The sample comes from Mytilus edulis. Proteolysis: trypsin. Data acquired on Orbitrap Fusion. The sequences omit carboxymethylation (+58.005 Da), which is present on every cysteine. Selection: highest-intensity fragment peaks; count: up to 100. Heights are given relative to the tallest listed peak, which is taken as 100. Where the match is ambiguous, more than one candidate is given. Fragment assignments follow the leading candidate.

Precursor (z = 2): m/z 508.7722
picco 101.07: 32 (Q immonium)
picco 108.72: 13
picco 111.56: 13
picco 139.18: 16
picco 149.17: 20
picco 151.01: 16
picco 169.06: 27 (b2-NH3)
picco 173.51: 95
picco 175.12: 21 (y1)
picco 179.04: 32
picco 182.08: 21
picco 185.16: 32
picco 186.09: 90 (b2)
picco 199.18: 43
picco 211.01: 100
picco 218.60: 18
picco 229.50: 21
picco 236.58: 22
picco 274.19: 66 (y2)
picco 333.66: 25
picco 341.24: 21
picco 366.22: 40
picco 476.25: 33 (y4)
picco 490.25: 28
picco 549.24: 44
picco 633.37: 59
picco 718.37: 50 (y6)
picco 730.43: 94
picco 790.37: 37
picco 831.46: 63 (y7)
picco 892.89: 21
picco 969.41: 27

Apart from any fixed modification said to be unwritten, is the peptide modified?
Yes, report deamidation on N7.

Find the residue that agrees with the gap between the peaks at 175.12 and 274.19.
The spacing comes out at 99.07. That corresponds to valine (V), residue mass 99.07.

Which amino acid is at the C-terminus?
Residue: arginine (R).

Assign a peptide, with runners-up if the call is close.
GQLEISN[+0.9840]VR, high

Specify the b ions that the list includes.
b2.